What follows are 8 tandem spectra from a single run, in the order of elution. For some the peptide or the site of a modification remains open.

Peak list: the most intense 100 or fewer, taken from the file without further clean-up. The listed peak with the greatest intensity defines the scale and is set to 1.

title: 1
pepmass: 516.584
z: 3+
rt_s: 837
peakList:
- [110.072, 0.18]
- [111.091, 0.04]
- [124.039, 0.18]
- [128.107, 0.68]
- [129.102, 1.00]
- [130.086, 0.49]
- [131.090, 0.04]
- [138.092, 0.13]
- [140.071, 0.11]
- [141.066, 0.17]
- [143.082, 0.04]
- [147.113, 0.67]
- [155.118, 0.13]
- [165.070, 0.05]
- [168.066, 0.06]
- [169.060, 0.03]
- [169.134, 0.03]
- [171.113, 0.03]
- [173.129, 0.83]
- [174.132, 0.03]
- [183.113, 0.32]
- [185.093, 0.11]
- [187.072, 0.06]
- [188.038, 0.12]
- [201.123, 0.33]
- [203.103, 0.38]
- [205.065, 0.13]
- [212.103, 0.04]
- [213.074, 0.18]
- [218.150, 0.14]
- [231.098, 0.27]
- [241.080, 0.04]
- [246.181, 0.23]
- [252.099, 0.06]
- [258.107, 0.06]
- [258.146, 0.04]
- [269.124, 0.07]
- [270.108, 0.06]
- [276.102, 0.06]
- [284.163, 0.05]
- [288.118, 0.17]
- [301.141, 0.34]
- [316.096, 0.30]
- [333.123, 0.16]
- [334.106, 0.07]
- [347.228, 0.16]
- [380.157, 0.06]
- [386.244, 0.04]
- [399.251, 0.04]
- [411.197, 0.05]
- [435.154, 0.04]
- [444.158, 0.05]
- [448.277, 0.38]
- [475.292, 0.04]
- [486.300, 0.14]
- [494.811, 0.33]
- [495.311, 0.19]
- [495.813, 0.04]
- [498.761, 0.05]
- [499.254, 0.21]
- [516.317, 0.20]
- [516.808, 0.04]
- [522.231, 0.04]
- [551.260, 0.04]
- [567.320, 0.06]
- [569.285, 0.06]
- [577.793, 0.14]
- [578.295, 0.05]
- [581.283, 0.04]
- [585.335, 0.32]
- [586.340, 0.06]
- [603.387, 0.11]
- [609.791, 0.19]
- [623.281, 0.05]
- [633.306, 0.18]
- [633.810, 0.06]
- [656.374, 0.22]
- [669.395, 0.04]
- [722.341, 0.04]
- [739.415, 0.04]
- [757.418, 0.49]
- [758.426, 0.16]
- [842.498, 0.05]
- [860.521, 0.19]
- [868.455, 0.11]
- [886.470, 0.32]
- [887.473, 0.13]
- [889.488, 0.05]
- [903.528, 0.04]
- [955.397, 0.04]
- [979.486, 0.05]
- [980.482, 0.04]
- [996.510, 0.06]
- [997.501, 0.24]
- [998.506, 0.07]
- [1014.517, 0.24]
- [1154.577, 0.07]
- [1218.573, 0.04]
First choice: VTEGM[+15.9949]QQ[+0.9840]TAHTTVK
Certainty: fairly high, 95%
PTMs: oxidation on M5 and deamidation on Q7; Molecular formula: C63H106N18O25S; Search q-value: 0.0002; Protein match: Vitellogenin domain-containing protein (DPMN_192633, A0A9D4BFA6)
Assignments:
129.102  y1-H2O
173.129  a2
147.113  y1
130.086  y1-NH3
757.418  y7
203.103  TT internal
448.277  y4
201.123  b2
183.113  b2-H2O
886.470  y8
585.335  y5
316.096  EGM[+15.9949]-H2O internal
231.098  TE internal
1014.517  y9
997.501  y9-NH3
246.181  y2
656.374  y6
499.254  y9-NH3 2+
609.791  y11 2+
110.072  immonium H
288.118  TEG internal
758.426  y7 iso1
333.123  GM[+15.9949]Q internal
347.228  y3
577.793  y11-CH4SO 2+
205.065  GM[+15.9949] internal
887.473  y8 iso1
868.455  y8-H2O
185.093  TT-H2O internal
1154.577  y11-CH4SO
998.506  y9-NH3 iso1
334.106  EGM[+15.9949] internal
567.320  y5-H2O
996.510  y9-H2O
270.108  TEG-H2O internal
258.107  QQ[+0.9840] internal
586.340  y5 iso1
187.072  EG internal
276.102  M[+15.9949]Q internal
578.295  y11-CH4SO 2+ iso1
284.163  y5-H2O 2+
498.761  y9-H2O 2+
411.197  TAHT internal
739.415  y7-H2O
581.283  y10 2+
435.154  TEGM[+15.9949] internal
1218.573  y11
131.090  y1-NH3 iso1
169.060  EG-H2O internal
174.132  a2 iso1

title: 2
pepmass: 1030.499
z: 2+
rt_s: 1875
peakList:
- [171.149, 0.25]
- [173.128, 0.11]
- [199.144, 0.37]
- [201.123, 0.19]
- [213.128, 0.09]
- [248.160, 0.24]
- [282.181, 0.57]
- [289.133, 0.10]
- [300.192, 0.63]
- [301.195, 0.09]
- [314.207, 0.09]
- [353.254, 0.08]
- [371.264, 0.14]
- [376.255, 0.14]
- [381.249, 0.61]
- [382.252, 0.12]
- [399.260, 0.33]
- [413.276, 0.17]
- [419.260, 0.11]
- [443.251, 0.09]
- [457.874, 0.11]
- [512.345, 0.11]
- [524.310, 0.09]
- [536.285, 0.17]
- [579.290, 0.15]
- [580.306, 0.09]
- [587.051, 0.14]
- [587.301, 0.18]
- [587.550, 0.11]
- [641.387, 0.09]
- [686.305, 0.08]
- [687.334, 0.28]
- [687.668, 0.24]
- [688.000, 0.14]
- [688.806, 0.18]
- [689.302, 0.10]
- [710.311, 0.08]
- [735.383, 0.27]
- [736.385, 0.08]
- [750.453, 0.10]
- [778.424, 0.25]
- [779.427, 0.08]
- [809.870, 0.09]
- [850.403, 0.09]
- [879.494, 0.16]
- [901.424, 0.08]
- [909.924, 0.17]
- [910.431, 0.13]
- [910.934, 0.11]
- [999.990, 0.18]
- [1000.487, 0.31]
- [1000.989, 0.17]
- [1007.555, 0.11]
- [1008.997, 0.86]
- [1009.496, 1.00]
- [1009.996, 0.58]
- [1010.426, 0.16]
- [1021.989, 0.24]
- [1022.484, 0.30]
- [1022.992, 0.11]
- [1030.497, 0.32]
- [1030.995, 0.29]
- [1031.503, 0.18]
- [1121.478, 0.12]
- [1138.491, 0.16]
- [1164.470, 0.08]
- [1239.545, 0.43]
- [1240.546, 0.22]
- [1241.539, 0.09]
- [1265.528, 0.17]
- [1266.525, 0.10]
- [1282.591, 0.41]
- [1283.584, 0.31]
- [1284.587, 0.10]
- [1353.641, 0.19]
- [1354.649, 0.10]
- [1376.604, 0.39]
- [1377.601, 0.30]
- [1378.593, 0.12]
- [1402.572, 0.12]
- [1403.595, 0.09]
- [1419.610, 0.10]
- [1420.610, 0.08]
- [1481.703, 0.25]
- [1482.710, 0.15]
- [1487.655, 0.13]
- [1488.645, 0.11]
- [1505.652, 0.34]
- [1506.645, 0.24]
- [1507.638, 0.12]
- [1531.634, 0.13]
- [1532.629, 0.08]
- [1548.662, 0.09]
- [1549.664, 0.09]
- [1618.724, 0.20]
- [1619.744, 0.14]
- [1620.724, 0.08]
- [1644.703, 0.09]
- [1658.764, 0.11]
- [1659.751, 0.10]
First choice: VVTVIEHTQC[+57.0215]DAQC[+57.0215]K[+43.0058]TK
Certainty: fairly high, 90%
PTMs: carbamidomethylation on C10, carbamidomethylation on C14 and carbamylation on K15; Molecular formula: C84H142N26O30S2; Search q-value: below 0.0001; Protein match: Platelet-derived growth factor (PDGF) family profile domain-containing protein (DPMN_116218, A0A9D4QTC7)
Assignments:
300.192  b3
381.249  b4-H2O
282.181  b3-H2O
199.144  b2
399.260  b4
1030.497  parent 2+
1022.484  parent-NH3 2+ iso1
1030.995  parent 2+ iso1
171.149  a2
1481.703  b13
248.160  y2
1021.989  parent-NH3 2+
201.123  VT internal
1353.641  b12
1031.503  parent 2+ iso2
1265.528  y10-NH3
413.276  VTVI internal
879.494  b8
579.290  y4
1482.710  b13 iso1
371.264  a4
1531.634  y12-NH3
1402.572  y11-NH3
382.252  b4-H2O iso1
512.345  b5
419.260  y3
1007.555  b9
173.128  VT-CO internal
1022.992  parent-NH3 2+ iso2
1266.525  y10-NH3 iso1
1419.610  y11
1354.649  b12 iso1
641.387  b6
1548.662  y12
301.195  b3 iso1
1644.703  y13-NH3
443.251  TVIE internal
314.207  TVI internal
1549.664  y12 iso1
1532.629  y12-NH3 iso1
710.311  y11 2+
1164.470  y9-NH3
1420.610  y11 iso1

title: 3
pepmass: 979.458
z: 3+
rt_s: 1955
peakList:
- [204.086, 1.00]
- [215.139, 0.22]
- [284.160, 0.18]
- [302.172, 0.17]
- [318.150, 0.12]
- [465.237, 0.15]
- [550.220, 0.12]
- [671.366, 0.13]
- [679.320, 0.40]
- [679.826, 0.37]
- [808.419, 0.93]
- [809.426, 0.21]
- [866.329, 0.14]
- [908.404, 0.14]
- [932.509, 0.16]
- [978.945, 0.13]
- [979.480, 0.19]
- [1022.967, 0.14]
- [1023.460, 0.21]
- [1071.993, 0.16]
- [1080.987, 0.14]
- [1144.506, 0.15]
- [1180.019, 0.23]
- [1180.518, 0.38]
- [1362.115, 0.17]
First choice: TLSYIAQN[+0.9840]NKEGSGDYRDDHPVYHR
Certainty: low, 55%
Other contenders: TLSYIAQNN[+0.9840]KEGSGDYRDDHPVYHR (very low, 20%); TLSYIAQ[+0.9840]NNKEGSGDYRDDHPVYHR (very low, 10%)
These differ only in where the modification sits.
Protein match: Alpha-2-macroglobulin domain-containing protein (DPMN_187017, A0A9D4DPQ8)
Assignments under the best match:
808.419  y6
679.320  y10 2+
1180.518  y20 2+ iso1
679.826  y10 2+ iso1
1180.019  y20 2+
215.139  b2
809.426  y6 iso1
1023.460  y17 2+ iso1
284.160  b3-H2O
302.172  b3
1144.506  y19 2+
465.237  b4
1022.967  y17 2+
671.366  y5

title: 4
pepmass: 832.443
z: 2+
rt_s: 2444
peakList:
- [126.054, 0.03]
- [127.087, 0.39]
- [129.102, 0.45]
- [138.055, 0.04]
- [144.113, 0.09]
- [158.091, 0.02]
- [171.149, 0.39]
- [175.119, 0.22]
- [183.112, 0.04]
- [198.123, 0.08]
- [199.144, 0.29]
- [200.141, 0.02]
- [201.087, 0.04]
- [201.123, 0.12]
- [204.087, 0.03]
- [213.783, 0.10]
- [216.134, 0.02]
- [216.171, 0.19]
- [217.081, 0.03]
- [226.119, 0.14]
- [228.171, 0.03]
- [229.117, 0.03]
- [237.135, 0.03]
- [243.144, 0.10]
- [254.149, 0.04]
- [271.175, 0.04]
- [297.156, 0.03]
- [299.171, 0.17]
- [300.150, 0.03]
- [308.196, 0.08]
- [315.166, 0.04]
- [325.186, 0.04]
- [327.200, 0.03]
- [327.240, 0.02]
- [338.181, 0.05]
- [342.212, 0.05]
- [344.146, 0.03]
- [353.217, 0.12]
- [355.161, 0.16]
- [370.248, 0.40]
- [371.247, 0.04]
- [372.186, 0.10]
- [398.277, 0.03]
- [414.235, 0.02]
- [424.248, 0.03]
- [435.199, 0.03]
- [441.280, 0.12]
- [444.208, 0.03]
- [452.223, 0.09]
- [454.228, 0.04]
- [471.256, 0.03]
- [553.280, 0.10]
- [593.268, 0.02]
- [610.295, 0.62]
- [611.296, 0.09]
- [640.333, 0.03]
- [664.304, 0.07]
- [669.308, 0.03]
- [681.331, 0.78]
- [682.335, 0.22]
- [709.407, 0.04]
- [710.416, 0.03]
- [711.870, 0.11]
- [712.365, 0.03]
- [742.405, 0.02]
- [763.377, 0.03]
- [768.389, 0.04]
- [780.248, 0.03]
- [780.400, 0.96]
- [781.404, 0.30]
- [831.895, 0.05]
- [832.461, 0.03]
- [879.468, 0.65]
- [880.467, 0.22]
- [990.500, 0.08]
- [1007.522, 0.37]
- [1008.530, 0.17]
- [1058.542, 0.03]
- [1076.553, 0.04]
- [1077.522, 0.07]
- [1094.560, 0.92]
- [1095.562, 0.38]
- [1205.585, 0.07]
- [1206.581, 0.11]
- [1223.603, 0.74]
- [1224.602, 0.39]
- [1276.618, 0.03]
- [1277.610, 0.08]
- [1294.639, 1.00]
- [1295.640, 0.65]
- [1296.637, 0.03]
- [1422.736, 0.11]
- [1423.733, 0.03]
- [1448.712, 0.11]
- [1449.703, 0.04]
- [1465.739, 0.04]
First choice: VVK[+43.0058]AESQVVAGTNYR
Certainty: fairly high, 90%
PTMs: carbamylation on K3; Molecular formula: C71H118N22O24; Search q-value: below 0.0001; Protein match: Cystatin (DPMN_056876, A0A9D4CTD3)
Assignments:
1294.639  y12
780.400  y7
1094.560  y10
681.331  y6
1223.603  y11
1295.640  y12 iso1
879.468  y8
610.295  y5
370.248  b3
171.149  a2
1224.602  y11 iso1
1095.562  y10 iso1
1007.522  y9
781.404  y7 iso1
199.144  b2
880.467  y8 iso1
175.119  y1
682.335  y6 iso1
1008.530  y9 iso1
441.280  b4
353.217  b3-NH3
1448.712  y13-NH3
1206.581  y11-NH3
372.186  K[+43.0058]AE internal
243.144  K[+43.0058]A internal
452.223  y3
611.296  y5 iso1
990.500  y9-NH3
1277.610  y12-NH3
1205.585  y11-H2O
664.304  y6-NH3
338.181  y2
342.212  VK[+43.0058]A internal
1465.739  y13
271.175  VK[+43.0058] internal
768.389  b7-NH3
315.166  SQV internal
201.087  AE internal
1076.553  y10-H2O
471.256  VK[+43.0058]AE internal
217.081  ES internal
1276.618  y12-H2O
444.208  ESQV internal
763.377  y7-NH3
297.156  SQV-H2O internal
640.333  b6-NH3
1296.637  y12 iso2
435.199  y3-NH3
414.235  SQVV internal
593.268  y5-NH3
158.091  y1-NH3

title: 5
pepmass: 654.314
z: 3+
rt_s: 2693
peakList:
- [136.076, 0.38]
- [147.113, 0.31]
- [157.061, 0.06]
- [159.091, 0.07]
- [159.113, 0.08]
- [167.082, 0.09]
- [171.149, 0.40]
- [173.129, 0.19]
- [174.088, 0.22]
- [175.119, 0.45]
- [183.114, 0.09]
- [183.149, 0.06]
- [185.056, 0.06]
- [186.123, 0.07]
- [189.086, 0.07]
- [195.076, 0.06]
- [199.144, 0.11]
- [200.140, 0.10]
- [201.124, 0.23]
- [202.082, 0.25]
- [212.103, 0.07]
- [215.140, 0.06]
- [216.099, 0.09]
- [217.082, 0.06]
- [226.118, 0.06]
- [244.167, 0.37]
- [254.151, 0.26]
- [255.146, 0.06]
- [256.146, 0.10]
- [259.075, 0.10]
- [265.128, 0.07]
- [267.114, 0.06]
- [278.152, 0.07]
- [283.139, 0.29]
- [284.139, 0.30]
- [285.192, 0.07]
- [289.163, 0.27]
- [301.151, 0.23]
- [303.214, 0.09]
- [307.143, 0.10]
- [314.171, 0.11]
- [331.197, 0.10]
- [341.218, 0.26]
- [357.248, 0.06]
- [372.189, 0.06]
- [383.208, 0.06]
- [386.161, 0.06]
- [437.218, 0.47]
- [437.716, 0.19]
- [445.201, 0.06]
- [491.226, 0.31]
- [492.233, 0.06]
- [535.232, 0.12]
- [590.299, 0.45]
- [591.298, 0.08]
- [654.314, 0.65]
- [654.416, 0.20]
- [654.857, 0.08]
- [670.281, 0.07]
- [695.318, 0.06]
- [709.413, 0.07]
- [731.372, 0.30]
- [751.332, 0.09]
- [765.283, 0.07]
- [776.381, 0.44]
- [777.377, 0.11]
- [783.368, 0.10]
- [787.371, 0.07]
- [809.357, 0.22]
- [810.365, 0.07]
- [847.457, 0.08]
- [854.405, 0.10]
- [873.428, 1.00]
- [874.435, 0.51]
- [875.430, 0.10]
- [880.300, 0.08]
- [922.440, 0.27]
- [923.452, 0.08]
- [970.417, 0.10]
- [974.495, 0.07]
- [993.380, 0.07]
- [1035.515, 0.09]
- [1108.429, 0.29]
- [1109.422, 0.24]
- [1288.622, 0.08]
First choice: NSVAGDKGDGSVPWVC[+57.0215]SPK isolated at M+1
Certainty: high, 99%
PTMs: carbamidomethylation on C16; Molecular formula: C83H130N24O29S; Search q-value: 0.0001; Protein match: Uncharacterized protein (DPMN_017991, A0A9D4NHY1)
Assignments:
873.428  y7
874.435  y7 iso1
437.218  y7 2+
590.299  y5
776.381  y6
244.167  y2
491.226  y4
147.113  y1
284.139  PW internal
283.139  b3-H2O
202.082  b2
301.151  b3
174.088  a2
437.716  y7 2+ iso1
777.377  y6 iso1
314.171  y3-NH3
970.417  b11-H2O
256.146  PW-CO internal
331.197  y3
1288.622  y12
591.298  y5 iso1
186.123  KG internal
159.091  immonium W
185.056  b2-NH3
492.233  y4 iso1
383.208  VPW internal
372.189  b4

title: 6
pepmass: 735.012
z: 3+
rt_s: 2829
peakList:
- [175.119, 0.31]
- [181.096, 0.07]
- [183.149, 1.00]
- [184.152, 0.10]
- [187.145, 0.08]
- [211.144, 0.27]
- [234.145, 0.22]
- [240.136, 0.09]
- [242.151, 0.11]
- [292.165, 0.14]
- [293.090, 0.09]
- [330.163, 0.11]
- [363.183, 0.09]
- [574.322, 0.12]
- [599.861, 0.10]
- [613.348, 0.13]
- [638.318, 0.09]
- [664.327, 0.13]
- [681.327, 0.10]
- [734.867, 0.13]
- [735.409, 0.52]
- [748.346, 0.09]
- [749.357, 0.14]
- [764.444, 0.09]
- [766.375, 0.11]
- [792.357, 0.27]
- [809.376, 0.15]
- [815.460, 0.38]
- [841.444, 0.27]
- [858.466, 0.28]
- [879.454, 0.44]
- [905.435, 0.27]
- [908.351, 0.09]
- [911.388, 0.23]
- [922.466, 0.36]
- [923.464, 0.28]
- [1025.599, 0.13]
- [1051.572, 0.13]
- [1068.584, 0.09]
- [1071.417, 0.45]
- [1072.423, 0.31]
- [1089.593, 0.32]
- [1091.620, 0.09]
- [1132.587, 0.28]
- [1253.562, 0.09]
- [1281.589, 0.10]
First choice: YKLGSDC[+57.0215]SC[+57.0215]PILQM[+15.9949]K[+43.0058]ESK
Certainty: fairly high, 90%
PTMs: carbamidomethylation on C7, carbamidomethylation on C9, oxidation on M14 and carbamylation on K15; Molecular formula: C91H151N25O32S3; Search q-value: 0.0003; Protein match: Uncharacterized protein (DPMN_108189, A0A9D4QKP6)
Assignments:
1071.417  b9
922.466  y7
1072.423  b9 iso1
858.466  y7-CH4SO
923.464  y7 iso1
1132.587  y9
905.435  y7-NH3
792.357  y6-NH3
911.388  b8
234.145  y2
809.376  y6
292.165  b2
664.327  b6
681.327  y5
363.183  y3
638.318  y10-NH3 2+

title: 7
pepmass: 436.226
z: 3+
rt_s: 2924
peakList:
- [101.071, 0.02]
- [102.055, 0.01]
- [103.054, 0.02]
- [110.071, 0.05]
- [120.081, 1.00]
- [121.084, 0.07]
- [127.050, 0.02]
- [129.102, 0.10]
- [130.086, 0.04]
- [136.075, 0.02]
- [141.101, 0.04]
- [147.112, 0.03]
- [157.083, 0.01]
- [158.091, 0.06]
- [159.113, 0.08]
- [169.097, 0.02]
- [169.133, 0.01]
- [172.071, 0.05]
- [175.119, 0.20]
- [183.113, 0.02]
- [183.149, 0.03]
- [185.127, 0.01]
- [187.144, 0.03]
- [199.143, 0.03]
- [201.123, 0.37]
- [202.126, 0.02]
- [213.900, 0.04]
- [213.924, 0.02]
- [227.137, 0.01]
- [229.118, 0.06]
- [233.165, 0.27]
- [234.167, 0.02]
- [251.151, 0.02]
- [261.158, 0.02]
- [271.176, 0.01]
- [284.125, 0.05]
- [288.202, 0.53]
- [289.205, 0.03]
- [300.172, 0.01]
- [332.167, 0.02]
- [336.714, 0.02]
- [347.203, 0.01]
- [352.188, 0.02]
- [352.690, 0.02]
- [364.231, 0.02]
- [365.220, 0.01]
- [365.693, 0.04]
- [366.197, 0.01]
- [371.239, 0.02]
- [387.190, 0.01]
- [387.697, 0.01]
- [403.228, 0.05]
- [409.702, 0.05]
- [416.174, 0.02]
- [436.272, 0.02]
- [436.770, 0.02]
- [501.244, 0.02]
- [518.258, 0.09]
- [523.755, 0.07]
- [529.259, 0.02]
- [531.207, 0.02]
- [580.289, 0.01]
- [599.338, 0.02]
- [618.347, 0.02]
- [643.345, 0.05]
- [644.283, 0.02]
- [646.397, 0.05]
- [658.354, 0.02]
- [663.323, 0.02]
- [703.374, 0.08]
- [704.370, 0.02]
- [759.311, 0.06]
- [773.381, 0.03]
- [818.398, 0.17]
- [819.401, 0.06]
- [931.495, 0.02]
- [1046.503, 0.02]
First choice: FIDIDK[+57.0215]DDLR
Certainty: medium, 75%
Assignments:
120.081  immonium F
288.202  y2
201.123  ID-CO internal
233.165  a2
175.119  y1
818.398  y6
518.258  y4
703.374  y5
523.755  y8 2+
121.084  immonium F iso1
819.401  y6 iso1
158.091  y1-NH3
229.118  ID internal
409.702  y6 2+
403.228  y3
289.205  y2 iso1
352.188  y5 2+
1046.503  y8
416.174  DK[+57.0215]D internal
261.158  b2
531.207  DK[+57.0215]DD internal
202.126  ID-CO internal iso1
234.167  a2 iso1
931.495  y7
352.690  y5 2+ iso1
529.259  DIDK[+57.0215] internal
580.289  y9 2+
271.176  y2-NH3

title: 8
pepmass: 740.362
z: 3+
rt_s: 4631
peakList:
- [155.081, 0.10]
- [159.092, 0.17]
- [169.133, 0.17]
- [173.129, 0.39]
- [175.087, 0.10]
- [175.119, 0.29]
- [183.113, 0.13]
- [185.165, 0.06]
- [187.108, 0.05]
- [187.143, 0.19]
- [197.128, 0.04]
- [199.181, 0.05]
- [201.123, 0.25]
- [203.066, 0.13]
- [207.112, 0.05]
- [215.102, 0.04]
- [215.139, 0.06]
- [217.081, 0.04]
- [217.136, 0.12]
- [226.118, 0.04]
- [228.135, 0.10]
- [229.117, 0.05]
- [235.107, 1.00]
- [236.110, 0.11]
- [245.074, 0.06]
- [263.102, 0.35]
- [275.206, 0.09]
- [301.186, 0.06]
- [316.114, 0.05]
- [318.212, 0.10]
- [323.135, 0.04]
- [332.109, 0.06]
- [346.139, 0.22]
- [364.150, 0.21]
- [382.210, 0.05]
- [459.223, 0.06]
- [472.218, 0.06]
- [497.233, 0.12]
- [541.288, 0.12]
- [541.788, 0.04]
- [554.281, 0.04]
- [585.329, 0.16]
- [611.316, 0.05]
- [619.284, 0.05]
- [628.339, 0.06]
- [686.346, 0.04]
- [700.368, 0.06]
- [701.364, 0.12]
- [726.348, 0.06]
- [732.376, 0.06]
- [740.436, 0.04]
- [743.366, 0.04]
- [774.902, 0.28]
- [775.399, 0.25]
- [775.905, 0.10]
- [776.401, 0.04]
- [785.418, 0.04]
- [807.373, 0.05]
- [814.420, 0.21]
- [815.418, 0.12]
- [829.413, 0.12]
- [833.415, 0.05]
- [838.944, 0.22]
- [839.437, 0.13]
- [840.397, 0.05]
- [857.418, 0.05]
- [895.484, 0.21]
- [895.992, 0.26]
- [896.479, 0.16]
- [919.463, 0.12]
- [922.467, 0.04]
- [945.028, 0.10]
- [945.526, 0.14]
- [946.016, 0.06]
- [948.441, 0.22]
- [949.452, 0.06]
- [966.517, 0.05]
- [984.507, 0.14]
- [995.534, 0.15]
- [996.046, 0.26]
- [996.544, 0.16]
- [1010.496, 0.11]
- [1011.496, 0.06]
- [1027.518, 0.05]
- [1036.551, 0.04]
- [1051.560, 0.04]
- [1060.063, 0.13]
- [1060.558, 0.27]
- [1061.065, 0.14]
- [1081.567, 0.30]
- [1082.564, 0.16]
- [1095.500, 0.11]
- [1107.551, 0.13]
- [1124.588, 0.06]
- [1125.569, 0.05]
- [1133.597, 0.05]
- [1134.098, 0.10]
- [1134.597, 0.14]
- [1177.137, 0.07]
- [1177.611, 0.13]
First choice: DFTLNNKDFPGLNDYFK[+43.0058]K
Certainty: fairly high, 85%
Other contenders: DFTLNNKDFPGLNDYFKK[+43.0058] (very low, 5%)
These differ only in where the modification sits.
PTMs: carbamylation on K17; Molecular formula: C102H147N25O31; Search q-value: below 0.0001; Protein match: Maltase (DPMN_083432, A0A9D3Y8W0)
Assignments under the best match:
235.107  a2
263.102  b2
346.139  b3-H2O
948.441  b8
364.150  b3
1107.551  y9-NH3
919.463  y15-H2O 2+
497.233  PGLND internal
1010.496  y8-NH3
1095.500  b9
236.110  a2 iso1
318.212  y2
726.348  y5-NH3
1124.588  y9
1011.496  y8-NH3 iso1
301.186  y2-NH3
628.339  y4
949.452  b8 iso1
459.223  b4-H2O
382.210  PGLN internal
840.397  y6-NH3
611.316  y4-NH3
857.418  y6
1027.518  y8
833.415  b7
554.281  y9-NH3 2+
743.366  y5

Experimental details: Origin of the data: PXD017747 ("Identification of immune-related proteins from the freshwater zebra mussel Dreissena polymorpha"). organism=Dreissena polymorpha. The study looks for immune proteins of the zebra mussel Dreissena polymorpha by exposing pooled hemolymph ex vivo for 4 h to the protozoan Cryptosporidium parvum or to RNA poly I:C (a virus mimic), against unexposed controls. Hemocytes and plasma were analysed separately by label-free shotgun proteomics, with five replicates per condition and compartment. The protease used was trypsin. For these measurements the instrument was Q Exactive HF.